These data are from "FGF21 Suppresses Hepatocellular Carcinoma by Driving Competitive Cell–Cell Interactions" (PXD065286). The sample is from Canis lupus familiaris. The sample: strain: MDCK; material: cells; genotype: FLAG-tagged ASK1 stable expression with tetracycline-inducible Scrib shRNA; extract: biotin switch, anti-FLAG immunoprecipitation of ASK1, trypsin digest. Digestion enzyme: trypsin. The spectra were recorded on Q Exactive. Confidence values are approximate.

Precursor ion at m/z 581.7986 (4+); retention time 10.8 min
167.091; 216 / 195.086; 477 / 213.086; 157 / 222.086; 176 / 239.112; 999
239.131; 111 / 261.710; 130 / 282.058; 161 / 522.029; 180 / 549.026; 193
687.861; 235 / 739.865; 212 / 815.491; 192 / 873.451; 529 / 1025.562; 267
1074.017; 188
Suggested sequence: THKPDPGLSQHTSSRPPEPQK (toss-up)
Fragment ions: 739.865 is y13(2+) | 873.451 is y16(2+) | 239.112 is b2